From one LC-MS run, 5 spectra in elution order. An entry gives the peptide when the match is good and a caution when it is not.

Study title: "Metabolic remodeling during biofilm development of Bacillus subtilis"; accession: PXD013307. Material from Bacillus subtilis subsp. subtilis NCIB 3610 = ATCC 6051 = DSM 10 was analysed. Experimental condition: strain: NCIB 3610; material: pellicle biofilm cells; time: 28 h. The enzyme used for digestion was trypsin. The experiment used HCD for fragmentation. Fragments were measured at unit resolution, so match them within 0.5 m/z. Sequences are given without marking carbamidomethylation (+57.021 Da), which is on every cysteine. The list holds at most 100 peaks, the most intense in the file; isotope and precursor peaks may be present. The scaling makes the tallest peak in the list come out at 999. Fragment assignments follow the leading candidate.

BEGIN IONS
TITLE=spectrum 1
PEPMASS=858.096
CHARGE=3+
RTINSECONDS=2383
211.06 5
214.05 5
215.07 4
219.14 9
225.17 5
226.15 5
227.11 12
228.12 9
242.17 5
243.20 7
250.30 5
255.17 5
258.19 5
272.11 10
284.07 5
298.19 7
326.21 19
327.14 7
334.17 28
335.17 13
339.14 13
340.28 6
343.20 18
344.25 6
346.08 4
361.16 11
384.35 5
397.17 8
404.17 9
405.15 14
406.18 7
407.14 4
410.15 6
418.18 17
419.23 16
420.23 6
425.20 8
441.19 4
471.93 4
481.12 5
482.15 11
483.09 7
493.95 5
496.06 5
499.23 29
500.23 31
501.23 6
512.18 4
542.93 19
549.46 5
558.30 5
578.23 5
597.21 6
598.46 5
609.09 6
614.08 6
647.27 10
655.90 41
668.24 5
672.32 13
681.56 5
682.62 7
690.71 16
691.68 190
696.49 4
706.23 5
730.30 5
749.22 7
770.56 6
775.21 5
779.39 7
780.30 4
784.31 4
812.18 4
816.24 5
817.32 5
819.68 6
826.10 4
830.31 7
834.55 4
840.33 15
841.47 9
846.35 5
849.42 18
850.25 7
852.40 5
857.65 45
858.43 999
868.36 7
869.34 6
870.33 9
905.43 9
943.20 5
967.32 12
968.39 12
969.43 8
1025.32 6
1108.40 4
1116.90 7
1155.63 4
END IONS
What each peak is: no ion series assigned
Leading candidate: unknown

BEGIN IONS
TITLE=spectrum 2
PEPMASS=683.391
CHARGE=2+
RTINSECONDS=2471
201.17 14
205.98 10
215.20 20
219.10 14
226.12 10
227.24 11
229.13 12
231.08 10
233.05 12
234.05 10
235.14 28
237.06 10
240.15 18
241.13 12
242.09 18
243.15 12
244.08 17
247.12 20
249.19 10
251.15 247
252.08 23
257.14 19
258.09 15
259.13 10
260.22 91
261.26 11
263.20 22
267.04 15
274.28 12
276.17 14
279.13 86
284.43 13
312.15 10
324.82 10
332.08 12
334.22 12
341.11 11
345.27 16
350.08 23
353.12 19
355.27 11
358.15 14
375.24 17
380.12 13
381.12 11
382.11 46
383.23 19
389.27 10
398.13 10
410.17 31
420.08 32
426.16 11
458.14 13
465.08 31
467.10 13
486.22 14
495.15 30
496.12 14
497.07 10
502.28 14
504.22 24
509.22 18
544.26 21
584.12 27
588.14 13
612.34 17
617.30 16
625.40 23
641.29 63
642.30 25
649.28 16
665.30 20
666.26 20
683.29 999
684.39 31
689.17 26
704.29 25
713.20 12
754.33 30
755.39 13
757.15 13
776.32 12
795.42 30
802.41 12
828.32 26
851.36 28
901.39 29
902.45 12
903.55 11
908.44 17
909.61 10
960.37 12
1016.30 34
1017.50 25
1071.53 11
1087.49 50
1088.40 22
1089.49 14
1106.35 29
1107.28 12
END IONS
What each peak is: 625.40 y5, 795.42 y7 +GI, 201.17 b2 +LS, 458.14 b4 +EQ, 229.13 y2-NH3, 312.15 b3-H2O
Leading candidate: LSEQLGIELHVK
Assignment confidence: 15%
Could also be: IHVLADETLGGIK [15%]; anything else [70%]
More than one sequence is compatible with the scan.

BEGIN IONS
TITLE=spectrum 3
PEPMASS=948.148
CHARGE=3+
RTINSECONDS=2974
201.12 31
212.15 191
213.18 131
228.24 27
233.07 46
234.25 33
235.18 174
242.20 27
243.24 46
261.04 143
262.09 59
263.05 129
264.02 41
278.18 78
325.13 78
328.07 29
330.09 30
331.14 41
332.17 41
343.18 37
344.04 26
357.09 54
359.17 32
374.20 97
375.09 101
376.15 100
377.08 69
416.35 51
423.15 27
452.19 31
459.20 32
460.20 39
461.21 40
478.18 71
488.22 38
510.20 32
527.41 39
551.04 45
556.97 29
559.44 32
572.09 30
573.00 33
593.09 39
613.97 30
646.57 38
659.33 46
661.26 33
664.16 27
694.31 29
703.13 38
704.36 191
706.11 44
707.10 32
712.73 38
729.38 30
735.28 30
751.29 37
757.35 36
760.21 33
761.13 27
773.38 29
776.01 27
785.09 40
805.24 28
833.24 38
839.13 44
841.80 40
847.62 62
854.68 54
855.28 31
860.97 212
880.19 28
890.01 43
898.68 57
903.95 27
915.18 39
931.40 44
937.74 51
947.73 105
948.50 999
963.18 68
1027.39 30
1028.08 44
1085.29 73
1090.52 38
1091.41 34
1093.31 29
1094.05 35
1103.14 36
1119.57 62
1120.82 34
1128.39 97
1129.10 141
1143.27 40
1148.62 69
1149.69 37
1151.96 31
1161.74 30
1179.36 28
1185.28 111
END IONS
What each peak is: 278.18 y2 +MK, 478.18 y4 +TV, 593.09 y5 +D, 706.11 y6 +L, 805.24 y7 +V, 841.80 y14 2+, 898.68 y15 2+ +I, 963.18 y16 2+ +E, 1027.39 y17 2+ +E, 1085.29 y18 2+ +D, 1128.39 y19 2+ +S, 1185.28 y20 2+ +L, 860.97 y22 3+ +PN, 263.05 b2 +VY, 359.17 y3-H2O, 461.21 y4-NH3, 235.18 a2, 704.36 y12-NH3 2+ or y12-H2O 2+
Leading candidate: VYPNLSDEEIEEVRQHVVLDTVMK
Assignment confidence: 99%
Modified residues: none
Protein match: Putative ATP-dependent helicase YeeB (yeeB, O34469)
Protein's organism: Bacillus subtilis

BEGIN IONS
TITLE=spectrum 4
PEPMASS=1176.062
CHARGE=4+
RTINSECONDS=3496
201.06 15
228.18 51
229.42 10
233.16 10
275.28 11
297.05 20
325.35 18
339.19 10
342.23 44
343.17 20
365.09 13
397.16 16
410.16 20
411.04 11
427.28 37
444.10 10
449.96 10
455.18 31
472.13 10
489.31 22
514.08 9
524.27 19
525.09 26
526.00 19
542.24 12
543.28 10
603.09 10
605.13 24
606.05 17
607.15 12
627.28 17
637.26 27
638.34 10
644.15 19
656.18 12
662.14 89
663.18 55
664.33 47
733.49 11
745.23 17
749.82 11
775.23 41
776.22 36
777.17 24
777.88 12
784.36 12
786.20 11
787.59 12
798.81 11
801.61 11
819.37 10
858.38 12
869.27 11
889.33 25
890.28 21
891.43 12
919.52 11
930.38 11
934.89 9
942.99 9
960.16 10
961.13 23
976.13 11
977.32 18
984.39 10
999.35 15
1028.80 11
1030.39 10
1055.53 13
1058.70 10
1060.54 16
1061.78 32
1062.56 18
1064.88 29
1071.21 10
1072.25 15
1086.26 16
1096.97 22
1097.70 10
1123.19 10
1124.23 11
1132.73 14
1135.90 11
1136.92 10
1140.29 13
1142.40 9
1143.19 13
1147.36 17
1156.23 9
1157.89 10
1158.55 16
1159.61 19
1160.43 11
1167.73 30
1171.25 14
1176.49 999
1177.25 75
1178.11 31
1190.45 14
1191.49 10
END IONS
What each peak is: no ion series assigned
Leading candidate: none found

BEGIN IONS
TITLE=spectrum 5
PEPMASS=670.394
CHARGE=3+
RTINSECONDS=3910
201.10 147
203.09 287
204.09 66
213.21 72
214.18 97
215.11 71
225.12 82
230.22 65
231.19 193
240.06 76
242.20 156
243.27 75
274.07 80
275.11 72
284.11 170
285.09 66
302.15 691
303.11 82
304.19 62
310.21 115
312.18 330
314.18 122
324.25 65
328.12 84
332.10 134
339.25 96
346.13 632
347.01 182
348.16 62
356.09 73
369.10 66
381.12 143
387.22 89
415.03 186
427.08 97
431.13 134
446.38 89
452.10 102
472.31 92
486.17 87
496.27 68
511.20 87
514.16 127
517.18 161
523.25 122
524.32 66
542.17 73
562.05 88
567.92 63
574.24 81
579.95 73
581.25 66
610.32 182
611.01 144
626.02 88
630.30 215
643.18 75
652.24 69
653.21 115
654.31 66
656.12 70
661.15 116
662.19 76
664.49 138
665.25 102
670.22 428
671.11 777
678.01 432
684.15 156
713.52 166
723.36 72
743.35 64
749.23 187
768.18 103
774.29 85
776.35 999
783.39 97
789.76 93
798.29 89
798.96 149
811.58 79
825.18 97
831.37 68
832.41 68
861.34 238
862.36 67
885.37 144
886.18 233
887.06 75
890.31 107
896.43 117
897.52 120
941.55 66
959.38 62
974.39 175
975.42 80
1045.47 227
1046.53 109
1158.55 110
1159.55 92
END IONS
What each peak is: 514.16 y5, 783.39 y7 +LR, 896.43 y8 +L, 562.05 y10 2+ +LI, 610.32 y11 2+ +P, 684.15 y12 2+ +F, 776.35 y14 2+ +PS, 890.31 y16 2+ +DI, 231.19 b2 +MV, 346.13 b3 +D, 643.18 b6 +IPS, 328.12 b3-H2O, 203.09 a2, 664.49 precursor-H2O 3+
Leading candidate: MVDIPSFPLILLRPVNGK
Assignment confidence: 95%
Modified residues: none
Protein match: HTH-type transcriptional regulator BsdA (bsdA, P94403)
Protein's organism: Bacillus subtilis